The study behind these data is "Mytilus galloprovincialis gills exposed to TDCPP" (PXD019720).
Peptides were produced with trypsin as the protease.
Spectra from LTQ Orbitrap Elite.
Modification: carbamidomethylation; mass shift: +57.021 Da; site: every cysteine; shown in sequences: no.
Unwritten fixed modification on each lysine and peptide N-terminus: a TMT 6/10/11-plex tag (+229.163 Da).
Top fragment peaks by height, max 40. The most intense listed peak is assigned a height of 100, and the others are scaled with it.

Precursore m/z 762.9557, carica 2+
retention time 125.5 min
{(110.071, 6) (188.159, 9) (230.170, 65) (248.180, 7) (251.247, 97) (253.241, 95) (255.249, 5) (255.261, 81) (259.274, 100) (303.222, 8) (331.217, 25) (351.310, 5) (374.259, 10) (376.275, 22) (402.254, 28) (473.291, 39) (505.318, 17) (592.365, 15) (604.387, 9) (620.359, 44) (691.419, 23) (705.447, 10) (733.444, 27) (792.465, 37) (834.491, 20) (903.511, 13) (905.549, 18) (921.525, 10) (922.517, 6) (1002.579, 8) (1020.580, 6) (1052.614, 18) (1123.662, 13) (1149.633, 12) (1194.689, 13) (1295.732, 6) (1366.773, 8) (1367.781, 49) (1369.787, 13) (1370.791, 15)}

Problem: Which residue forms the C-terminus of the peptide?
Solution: K (lysine).

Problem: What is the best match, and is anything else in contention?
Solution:
1) TAAFITSVEK (0.99)

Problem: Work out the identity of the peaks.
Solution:
* 230.170 = tag ion
* 620.359 = b4
* 473.291 = b3
* 792.465 = y5
* 402.254 = b2
* 733.444 = b5
* 331.217 = b1
* 691.419 = y4
* 376.275 = y1
* 834.491 = b6
* 1052.614 = y7
* 905.549 = y6
* 505.318 = y2
* 592.365 = a4
* 903.511 = b7-H2O
* 1123.662 = y8
* 1194.689 = y9
* 1149.633 = b9
* 374.259 = a2
* 705.447 = a5
* 921.525 = b7
* 604.387 = y3
* 303.222 = a1
* 1002.579 = b8-H2O

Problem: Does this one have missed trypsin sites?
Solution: None.